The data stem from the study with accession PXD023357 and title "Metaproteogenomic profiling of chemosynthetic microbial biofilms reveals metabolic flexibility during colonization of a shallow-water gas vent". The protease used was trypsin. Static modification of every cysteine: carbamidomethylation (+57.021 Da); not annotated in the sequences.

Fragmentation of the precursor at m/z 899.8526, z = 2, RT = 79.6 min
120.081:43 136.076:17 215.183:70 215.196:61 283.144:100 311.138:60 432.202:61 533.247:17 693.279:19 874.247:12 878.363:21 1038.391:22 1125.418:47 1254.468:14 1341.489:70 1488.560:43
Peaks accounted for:
432.202 y3 +PCR
533.247 y4 +T
693.279 y5 +C
878.363 y7 +GQ
1038.391 y8 +C
1125.418 y9 +S
1254.468 y10 +E
1341.489 y11 +S
1488.560 y12 +F
311.138 b2 +FY
283.144 a2
120.081 imm F
136.076 imm Y
Top hit: FYFSESCGQCTPCR
ID confidence: 0.99
Formula: C75H107N21O25S3; Calculated monoisotopic mass: 1797.6909 Da; Explained intensity: 79%; Neutral mass: 1797.691 Da; Residues the ladder does not order: F1-Y2, G8-Q9, P12-R14